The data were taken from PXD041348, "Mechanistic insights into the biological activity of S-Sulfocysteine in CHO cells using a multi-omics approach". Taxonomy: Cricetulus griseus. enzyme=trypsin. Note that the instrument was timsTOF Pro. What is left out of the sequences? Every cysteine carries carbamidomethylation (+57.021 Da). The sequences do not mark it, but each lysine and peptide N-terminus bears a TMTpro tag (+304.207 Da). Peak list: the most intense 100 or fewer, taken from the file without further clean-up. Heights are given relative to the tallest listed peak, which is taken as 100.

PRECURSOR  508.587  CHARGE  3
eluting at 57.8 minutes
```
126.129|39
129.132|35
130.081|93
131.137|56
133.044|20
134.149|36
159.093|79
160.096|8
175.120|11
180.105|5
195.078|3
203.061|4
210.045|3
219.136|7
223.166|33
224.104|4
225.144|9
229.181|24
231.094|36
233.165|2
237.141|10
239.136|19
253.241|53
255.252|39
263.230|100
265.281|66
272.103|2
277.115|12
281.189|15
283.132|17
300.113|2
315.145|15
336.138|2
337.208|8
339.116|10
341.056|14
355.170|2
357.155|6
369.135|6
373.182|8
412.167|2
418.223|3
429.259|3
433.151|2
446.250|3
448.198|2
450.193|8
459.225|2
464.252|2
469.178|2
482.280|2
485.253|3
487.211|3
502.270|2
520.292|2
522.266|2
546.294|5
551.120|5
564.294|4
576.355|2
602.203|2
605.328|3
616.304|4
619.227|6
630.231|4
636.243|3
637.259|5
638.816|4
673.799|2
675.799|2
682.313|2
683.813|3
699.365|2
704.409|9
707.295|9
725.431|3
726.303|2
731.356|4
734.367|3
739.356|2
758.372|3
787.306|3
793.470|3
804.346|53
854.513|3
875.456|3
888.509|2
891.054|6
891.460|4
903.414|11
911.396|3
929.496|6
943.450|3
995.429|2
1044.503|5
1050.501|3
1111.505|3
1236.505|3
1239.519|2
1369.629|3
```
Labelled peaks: 175.120 y1, 707.295 y5, 804.346 y6, 903.414 y7, 888.509 b5, 433.151 y3-17, 619.227 y4-17, 133.044 imm C(cam), 159.093 imm W, 126.129 reporter ion, 129.132 reporter ion, 131.137 reporter ion, 134.149 reporter ion, 160.096 imm W+i
Suggested sequence: CRVPAWCDR, probability 0.90
Elemental formula: C58[13C]7H103N19[15N]2O17S2; Bond coverage: 5 of 8; Neutral mass: 1522.739 Da